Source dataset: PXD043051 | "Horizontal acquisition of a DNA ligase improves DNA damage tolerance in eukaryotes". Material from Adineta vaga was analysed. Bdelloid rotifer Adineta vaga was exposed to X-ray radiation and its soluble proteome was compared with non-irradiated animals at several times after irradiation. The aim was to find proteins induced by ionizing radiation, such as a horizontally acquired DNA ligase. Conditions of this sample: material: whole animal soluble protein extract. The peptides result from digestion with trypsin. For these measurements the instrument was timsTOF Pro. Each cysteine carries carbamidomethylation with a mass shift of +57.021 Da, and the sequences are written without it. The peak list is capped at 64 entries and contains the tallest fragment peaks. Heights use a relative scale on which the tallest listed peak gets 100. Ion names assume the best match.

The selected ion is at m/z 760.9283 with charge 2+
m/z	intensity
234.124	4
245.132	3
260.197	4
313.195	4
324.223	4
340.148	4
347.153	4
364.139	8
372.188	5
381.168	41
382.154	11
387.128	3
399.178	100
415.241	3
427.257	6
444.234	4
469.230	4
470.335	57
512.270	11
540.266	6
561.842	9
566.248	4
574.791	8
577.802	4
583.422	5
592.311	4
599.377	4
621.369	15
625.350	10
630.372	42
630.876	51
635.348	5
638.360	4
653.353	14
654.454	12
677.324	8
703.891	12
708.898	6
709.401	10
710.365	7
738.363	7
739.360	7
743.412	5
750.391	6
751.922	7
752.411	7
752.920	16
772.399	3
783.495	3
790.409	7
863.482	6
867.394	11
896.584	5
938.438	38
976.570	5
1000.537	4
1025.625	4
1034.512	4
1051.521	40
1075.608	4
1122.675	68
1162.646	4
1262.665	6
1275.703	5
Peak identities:
m/z 260.197: y(2)
m/z 470.335: y(4)
m/z 583.422: y(5)
m/z 654.454: y(6)
m/z 783.495: y(7)
m/z 896.584: y(8)
m/z 1025.625: y(9)
m/z 1122.675: y(10)
m/z 561.842: y(10)(2+)
m/z 630.372: y(11)(2+)
m/z 399.178: b(3)
m/z 738.363: b(6)
m/z 867.394: b(7)
m/z 938.438: b(8)
m/z 1051.521: b(9)
m/z 574.791: b(10)(2+)
m/z 621.369: y(11)-H2O(2+)
m/z 381.168: b(3)-H2O
m/z 382.154: b(3)-NH3
m/z 234.124: a(2)
m/z 710.365: a(6)
m/z 751.922: precursor-H2O(2+)
m/z 752.411: precursor-NH3(2+)
m/z 427.257: LEAL internal
m/z 469.230: PELE internal
m/z 540.266: PELEA internal
m/z 653.353: PELEAL internal
m/z 630.876: y(11)(2+) isotope
Interpretation: NFHPELEALPLLK
Estimated confidence: confident, 99%
Precursor error: +1.4 ppm
Share of listed intensity explained: 74%
Backbone bonds with an ion: 10 of 12
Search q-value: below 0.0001
Measured neutral mass: 1519.842 Da
Residues the ladder does not order: N1-F2, L12-K13